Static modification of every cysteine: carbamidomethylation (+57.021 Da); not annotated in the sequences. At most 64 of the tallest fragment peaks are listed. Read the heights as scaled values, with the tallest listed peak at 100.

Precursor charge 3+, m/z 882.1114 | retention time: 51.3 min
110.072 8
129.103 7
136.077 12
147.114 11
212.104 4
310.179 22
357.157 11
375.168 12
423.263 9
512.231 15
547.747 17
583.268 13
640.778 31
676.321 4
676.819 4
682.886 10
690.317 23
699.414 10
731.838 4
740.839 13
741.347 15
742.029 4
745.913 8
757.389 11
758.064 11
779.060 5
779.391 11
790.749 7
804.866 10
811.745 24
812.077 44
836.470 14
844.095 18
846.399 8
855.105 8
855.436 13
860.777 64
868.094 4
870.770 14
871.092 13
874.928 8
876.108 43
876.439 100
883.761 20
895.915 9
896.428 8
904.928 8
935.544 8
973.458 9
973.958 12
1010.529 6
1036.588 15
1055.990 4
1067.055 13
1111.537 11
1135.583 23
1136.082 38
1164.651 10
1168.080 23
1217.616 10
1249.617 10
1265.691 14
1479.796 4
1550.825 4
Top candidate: NPYHNLM(ox)HAADVTQTVHYLLYK
P(correct): 99%
PTMs: oxidation on M7 | Precursor mass error: +8.3 ppm | Intensity explained: 83% | Bonds covered: 16 of 21 | Organism: Homo sapiens | Neutral mass: 2643.312 Da
Peak assignments: {"p-NH3+++": 876.439, "p-CH4SO+++": 860.777, "y20+++ iso1": 812.077, "p-H2O+++": 876.108, "y19++ iso1": 1136.082, "b11++": 640.778, "y20+++": 811.745, "b12++": 690.317, "y19++": 1135.583, "b20++": 1168.080, "y2": 310.179, "y21+++": 844.095, "b9++": 547.747, "b4": 512.231, "b13++ iso1": 741.347, "y8": 1036.588, "y6": 836.470, "y10": 1265.691, "b13++": 740.839, "y18++": 1067.055, "b10++": 583.268, "b3": 375.168, "Y immonium": 136.077, "b17++ iso1": 973.958, "b19++": 1111.537, "y1": 147.114, "b3-H2O": 357.157, "y19+++": 757.389, "b21++": 1249.617, "y5": 699.414, "y11++": 682.886, "y9": 1164.651, "b14++": 804.866, "y3": 423.263, "b16-H2O++": 895.915, "b17++": 973.458, "y7": 935.544, "b15-H2O++": 846.399, "b16++": 904.928, "H immonium": 110.072, "y1-H2O": 129.103, "b13-H2O++": 731.838, "y12": 1479.796, "b2": 212.104, "y13": 1550.825}

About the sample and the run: The sample material stems from Homo sapiens. The proteins were cleaved with trypsin. Peptide fragmentation: HCD.